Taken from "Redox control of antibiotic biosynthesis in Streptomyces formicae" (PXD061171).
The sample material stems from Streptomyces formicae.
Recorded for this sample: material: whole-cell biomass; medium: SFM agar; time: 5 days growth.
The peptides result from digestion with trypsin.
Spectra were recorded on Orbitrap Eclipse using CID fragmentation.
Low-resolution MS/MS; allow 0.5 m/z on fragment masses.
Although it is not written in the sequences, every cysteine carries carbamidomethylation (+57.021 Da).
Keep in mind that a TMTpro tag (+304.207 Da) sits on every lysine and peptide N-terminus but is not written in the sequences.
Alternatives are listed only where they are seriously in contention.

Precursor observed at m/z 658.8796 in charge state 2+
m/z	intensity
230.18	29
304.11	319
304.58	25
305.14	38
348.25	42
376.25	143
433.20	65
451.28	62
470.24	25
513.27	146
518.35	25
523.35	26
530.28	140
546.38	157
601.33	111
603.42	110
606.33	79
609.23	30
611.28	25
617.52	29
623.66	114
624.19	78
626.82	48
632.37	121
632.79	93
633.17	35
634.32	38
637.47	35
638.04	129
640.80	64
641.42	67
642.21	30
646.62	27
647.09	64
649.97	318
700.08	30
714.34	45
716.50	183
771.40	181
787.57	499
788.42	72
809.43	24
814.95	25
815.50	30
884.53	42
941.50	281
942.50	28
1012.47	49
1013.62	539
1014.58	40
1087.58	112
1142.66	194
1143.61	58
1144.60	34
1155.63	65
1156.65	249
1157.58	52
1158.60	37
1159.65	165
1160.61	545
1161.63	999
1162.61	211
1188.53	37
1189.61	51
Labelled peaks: 304.11 -> y2 | 530.28 -> y4 | 601.33 -> y5 | 714.34 -> y6 | 771.40 -> y7 | 941.50 -> y9 | 376.25 -> b1 | 546.38 -> b3 | 603.42 -> b4 | 716.50 -> b5 | 787.57 -> b6 | 1013.62 -> b8 | 1142.66 -> b9 | 513.27 -> y4-NH3 | 348.25 -> a1 | 518.35 -> a3 | 649.97 -> precursor-H2O++ | 788.42 -> b6 isotope | 942.50 -> y9 isotope | 1014.58 -> b8 isotope | 1143.61 -> b9 isotope
Candidates, best first:
1. AGLGLAPEER - very strong, 99%
Mods: only the fixed ones | Calculated monoisotopic mass: 1315.7421 Da | Measured neutral mass: 1315.745 Da